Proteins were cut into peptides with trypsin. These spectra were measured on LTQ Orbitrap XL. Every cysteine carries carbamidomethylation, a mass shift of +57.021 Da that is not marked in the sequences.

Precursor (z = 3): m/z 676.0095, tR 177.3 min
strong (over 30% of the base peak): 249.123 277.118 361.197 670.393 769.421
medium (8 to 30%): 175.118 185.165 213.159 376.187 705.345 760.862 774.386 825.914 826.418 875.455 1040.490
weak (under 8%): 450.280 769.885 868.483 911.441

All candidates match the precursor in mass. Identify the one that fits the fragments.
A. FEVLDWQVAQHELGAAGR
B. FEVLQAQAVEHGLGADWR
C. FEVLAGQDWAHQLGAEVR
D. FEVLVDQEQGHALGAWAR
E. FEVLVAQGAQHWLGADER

Option B. Tally of matched b and y ions: 5 for A, 10 for B, 6 for C, 5 for D and 5 for E.

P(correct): 0.90
Fragment assignments: 175.12 y1, 185.17 internal VL-CO, 213.16 internal VL, 249.12 a2, 277.12 b2, 361.20 y2, 376.19 b3, 705.35 y13++, 760.86 y14-NH3++, 774.39 y7, 825.91 y15++, 826.42 y15++ iso1, 875.46 y16++, 911.44 y8, 1040.49 y9